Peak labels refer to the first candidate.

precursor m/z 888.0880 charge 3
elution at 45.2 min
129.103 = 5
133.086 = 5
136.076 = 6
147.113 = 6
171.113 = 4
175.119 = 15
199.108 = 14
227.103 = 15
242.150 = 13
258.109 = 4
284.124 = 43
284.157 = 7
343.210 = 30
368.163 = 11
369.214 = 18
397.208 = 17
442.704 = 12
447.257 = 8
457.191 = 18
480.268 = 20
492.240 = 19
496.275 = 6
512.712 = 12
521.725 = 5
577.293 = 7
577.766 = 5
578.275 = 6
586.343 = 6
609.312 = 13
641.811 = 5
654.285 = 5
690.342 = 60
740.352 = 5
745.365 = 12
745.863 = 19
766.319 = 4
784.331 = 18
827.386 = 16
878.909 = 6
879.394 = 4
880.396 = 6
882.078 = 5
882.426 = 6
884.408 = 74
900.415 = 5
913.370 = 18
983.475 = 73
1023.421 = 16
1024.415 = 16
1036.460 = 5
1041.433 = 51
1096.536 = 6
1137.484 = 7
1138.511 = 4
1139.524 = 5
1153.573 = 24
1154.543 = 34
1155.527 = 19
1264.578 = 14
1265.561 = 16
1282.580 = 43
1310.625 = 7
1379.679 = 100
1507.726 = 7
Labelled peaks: y(1) (175.119), y(3) (343.210), y(4) (480.268), y(5) (609.312), y(6) (740.352), y(7) (827.386), y(8) (884.408), y(8)^2 (442.704), y(9) (983.475), y(9)^2 (492.240), y(11) (1153.573), y(11)^2 (577.293), y(12)^2 (641.811), y(13) (1379.679), y(13)^2 (690.342), y(14) (1507.726), b(2) (199.108), b(8) (784.331), b(9) (913.370), b(10) (1041.433), b(12) (1282.580), y(14)-H2O^2 (745.365), y(14)-NH3^2 (745.863), b(8)-H2O (766.319), b(10)-H2O (1023.421), b(10)-NH3 (1024.415), b(11)-NH3 (1137.484), b(12)-H2O (1264.578), b(12)-NH3 (1265.561), a(2) (171.113), parent-NH3^3 (882.078), internal PE (227.103), internal QI (242.150), internal EQ (258.109), internal PEG (284.124), internal PEGI (397.208), internal PEGIV (496.275)
Suggested sequence: TPEGPGNMEQIQPEGIVGSMEHPAR as its M+1 isotope - fairly confident, 90%
Molecular formula: C111H177N33O39S2 | Calculated mass: 2660.2323 Da | Explained intensity: 79% | Bond coverage: 16 of 24 | Organism: Homo sapiens | Precursor neutral mass: 2661.242 Da (M+1 peak)

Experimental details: Sample species: Homo sapiens. Protease for the digest: trypsin. Acquired with HCD fragmentation.